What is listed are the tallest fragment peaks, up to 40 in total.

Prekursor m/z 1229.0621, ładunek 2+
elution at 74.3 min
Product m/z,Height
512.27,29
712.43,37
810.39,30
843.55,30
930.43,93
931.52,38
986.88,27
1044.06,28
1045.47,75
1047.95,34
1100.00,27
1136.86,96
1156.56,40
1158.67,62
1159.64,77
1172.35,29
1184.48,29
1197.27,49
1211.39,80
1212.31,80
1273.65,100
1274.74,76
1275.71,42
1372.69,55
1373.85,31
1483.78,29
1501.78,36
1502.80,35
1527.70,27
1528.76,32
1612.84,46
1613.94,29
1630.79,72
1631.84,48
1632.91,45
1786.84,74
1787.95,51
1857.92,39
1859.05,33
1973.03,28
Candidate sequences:
1. NAGQDNAGVEEVDLDSMLSHLDK | 0.99
Molecular formula: C100H161N29O41S; Calculated mass: 2456.1125 Da; Error: -1.2 ppm; Intensity explained: 68%; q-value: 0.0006; Protein match: Polymer-forming protein (SAMN02745229_03304, A0A1M6CB64); Measured neutral mass: 2456.110 Da; Order not fixed by the main ion series: G3-Q4, G8-V9, L18-S19, H20-K23
Peak assignments: y4 512.27, y6 712.43, y7 843.55, y8 930.43, y9 1045.47, y10 1158.67, y11 1273.65, y12 1372.69, y13 1501.78, y14 1630.79, y16 1786.84, y17 1857.92, y18++ 986.88, y19++ 1044.06, y21++ 1136.86, y22++ 1172.35, b12 1184.48, b15 1527.70, y13-H2O 1483.78, b9-NH3 810.39, y8 13C 931.52, y11 13C 1274.74, y12 13C 1373.85, y13 13C 1502.80, y14 13C 1631.84, y16 13C 1787.95, y17 13C 1859.05

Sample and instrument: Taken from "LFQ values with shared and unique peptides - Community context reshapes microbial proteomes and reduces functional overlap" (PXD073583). Conditions of this sample: medium: YCFA medium. The protease used was trypsin. Precursors were fragmented using CID. Expect fragment mass errors of up to 0.5 m/z.